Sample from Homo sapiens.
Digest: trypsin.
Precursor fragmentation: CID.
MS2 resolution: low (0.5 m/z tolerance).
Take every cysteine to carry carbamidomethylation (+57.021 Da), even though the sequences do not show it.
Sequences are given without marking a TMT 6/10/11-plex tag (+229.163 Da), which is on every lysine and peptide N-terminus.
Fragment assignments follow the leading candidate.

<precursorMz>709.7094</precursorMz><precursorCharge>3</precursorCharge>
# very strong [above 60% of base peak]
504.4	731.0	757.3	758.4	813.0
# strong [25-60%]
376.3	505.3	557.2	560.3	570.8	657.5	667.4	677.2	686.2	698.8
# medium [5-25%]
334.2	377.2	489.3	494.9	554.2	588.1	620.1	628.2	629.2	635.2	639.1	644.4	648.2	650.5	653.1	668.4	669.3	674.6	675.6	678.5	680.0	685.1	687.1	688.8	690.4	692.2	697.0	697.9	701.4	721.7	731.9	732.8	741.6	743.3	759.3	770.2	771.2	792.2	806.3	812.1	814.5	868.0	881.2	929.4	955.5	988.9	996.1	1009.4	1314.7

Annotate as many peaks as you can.
757.3 is b(5) | 504.4 is y(2) | 758.4 is b(5) isotope | 731.0 is b(11)^2 | 376.3 is y(1) | 686.2 is y(9)^2 | 667.4 is y(3) | 657.5 is b(10)^2 | 505.3 is y(2) isotope | 334.2 is y(3)^2 | 814.5 is y(4) | 377.2 is y(1) isotope | 668.4 is y(3) isotope | 929.4 is y(5) | 955.5 is b(7)

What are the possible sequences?
1. GVELEPTDQDFYQK (0.99)

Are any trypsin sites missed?
Count: 0.

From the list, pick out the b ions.
b5, b7, b10 and b11.